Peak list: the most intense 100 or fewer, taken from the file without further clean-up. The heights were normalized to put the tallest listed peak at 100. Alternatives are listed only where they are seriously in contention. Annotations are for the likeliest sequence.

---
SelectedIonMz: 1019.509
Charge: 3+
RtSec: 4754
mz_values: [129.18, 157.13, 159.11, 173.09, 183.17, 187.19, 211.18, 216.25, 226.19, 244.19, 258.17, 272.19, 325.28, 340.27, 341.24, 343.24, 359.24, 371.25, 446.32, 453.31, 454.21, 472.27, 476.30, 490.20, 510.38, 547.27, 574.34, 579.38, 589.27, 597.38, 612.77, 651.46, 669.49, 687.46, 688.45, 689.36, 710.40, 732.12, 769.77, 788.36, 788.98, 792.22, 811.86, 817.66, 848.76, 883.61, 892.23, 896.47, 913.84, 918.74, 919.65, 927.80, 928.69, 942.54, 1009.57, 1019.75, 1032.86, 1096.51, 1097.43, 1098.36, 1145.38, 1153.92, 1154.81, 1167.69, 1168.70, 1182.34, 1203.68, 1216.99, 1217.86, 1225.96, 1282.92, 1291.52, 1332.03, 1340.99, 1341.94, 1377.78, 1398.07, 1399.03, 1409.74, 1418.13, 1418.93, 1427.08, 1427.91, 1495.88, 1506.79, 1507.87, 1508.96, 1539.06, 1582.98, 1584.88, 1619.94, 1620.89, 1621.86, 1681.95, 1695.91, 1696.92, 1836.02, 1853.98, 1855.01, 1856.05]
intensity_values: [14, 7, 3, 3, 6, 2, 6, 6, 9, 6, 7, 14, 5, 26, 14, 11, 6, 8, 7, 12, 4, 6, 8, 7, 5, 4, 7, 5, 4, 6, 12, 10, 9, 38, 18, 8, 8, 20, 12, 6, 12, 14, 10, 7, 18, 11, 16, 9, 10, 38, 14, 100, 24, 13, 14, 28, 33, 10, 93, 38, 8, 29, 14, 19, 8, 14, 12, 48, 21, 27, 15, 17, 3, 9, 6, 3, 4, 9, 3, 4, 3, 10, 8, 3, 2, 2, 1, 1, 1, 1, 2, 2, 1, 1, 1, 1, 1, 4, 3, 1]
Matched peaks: 476.30 y5, 1203.68 y12, 173.09 b2, 446.32 b5, 574.34 b6, 687.46 b7, 1282.92 b13, 1582.98 b16, 792.22 b16++, 1695.91 b17, 848.76 b17++, 892.23 b18++, 1853.98 b19, 927.80 b19++, 651.46 b20+++, 1032.86 b21++, 1097.43 b22++, 732.12 b22+++, 769.77 b23+++, 1182.34 b24++, 1225.96 b25++, 1291.52 b26++, 1427.08 b29++, 187.19 y2-H2O, 244.19 y3-H2O, 669.49 b7-H2O, 918.74 b19-H2O++, 1216.99 b25-H2O++, 1332.03 b27-H2O++, 1418.13 b29-H2O++, 1153.92 b23++ or b12, 1340.99 b27++ or y27-H2O++, 688.45 b7 iso1, 1696.92 b17 iso1, 1855.01 b19 iso1
Sequence: GDSVSKLPKGPSENGELSAPLELGSMVN(+0.98)GVS
How sure: 75%
Could also be: GDSVSKLPKGPSEN(+0.98)GELSAPLELGSMVNGVS (10%)
Same sequence; the site is what is uncertain.
Precursor neutral mass: 3055.505 Da

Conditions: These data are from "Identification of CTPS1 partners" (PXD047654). Taxon: Homo sapiens. Proteolysis: trypsin. Run on Orbitrap Fusion, fragmented with HCD. Fragments were measured at unit resolution, so match them within 0.5 m/z.